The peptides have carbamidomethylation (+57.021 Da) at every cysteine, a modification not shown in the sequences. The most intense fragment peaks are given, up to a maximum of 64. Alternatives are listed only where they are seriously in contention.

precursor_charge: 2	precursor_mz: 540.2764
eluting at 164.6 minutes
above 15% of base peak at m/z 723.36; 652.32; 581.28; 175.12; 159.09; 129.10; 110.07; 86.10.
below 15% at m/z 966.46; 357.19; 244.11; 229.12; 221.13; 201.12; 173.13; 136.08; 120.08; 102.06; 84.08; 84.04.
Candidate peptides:
1) LGWAAGMAFR 99%
Molecular formula: C50H74N14O11S; Precursor mass error: +0.0 ppm; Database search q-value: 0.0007; From protein: Phosphoglucosamine mutase (glmM, Q88DV3); Protein positions: 28-37; Species: Pseudomonas putida; Order not shown by the fragments: G2-W3, G6-F9
Peak assignments: immonium L/I (86.10); immonium F (120.08); immonium W (159.09); y1 (175.12); internal-GW (244.11); b3 (357.19); y5 (581.28); y6 (652.32); y7 (723.36); y9 (966.46)

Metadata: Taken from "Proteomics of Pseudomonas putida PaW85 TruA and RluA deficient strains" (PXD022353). Sampled organism(s): Pseudomonas putida KT2440. Experimental condition: strain: PaW85 (KT2440 isogenic); material: whole cells; genotype: rluA deletion; medium: M9 glucose + casamino acids; time: mid-log phase. Protease for the digest: trypsin. Source instrument: LTQ Orbitrap XL.